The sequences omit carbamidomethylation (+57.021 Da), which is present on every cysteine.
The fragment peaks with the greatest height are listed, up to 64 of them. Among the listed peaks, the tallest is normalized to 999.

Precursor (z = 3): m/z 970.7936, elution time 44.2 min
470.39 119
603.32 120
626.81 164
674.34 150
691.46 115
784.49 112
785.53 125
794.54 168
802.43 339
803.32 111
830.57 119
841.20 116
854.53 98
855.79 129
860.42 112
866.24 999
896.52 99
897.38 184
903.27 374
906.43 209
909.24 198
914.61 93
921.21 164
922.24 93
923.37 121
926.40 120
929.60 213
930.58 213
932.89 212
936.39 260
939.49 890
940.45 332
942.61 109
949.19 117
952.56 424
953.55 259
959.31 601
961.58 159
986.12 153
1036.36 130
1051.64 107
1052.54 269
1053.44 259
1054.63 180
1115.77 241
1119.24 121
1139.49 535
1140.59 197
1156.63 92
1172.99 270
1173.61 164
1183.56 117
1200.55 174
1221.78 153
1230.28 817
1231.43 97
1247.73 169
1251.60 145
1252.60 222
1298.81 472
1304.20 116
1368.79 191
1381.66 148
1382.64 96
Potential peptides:
* NAEHNDCVIFSLEELSLHQQEIER: secure
Elemental formula: C123H192N36O44S
Calculated mass: 2909.3614 Da
Mass error: -0.8 ppm
Measured neutral mass: 2909.359 Da
Fragment assignments:
y10++: 626.81
y5: 674.34
y6: 802.43
y6 M+1: 803.32
b7: 841.20
y21+++: 866.24
b8-NH3: 923.37
y15++: 929.60
y7: 939.49
y16++: 986.12
y8: 1052.54
y18++: 1115.77
b19++: 1119.24
y9: 1139.49
y9 M+1: 1140.59
y19++: 1172.99
b10: 1200.55
y20++: 1230.28
b21++: 1247.73
y10: 1252.60
y21++: 1298.81
b22++: 1304.20
b23++: 1368.79
y11: 1381.66

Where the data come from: Run on Orbitrap Fusion ETD, fragmented with CID. Fragment tolerance: 0.5 m/z. Source: synthetic peptides.